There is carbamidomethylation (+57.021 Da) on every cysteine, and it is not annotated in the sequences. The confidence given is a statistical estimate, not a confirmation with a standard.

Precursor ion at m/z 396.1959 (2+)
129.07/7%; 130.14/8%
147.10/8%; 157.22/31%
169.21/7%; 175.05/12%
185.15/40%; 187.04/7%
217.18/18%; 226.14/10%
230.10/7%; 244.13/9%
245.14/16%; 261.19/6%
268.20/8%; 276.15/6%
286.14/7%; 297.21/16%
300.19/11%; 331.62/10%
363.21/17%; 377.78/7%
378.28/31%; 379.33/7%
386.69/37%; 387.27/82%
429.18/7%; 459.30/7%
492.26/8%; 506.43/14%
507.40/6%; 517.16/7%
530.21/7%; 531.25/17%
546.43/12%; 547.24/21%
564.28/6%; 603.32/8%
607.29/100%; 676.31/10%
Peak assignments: {"607.29": "y5", "387.27": "p-18^2", "185.15": "b2", "157.22": "a2", "363.21": "y3", "175.05": "y1", "300.19": "b3", "492.26": "y4", "429.18": "b4", "276.15": "y2"}
Rank 1: ALDESTR
Est. probability: 0.99
Other possibilities: nothing close
Calculated mass: 790.3821 Da | Precursor mass error: -6.1 ppm | Intensity explained: 48% | Cleavages seen: 5 of 6 | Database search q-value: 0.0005 | Protein: PH domain-containing protein (AB1Y20_010556, A0AB34IPL7) | Taxon: Prymnesium parvum | Residues whose order the peaks leave open: A1-L2

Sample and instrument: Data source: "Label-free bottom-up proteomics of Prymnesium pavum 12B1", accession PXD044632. Taxon: Prymnesium parvum. Experimental condition: strain: 12B1; material: lyophilized cell pellet; extract: tryptic peptides (urea/SDS lysate). The peptides come from proteins digested with trypsin. For these measurements the instrument was Orbitrap Fusion and fragmentation was done by CID. Fragment m/z values are accurate only to about 0.5.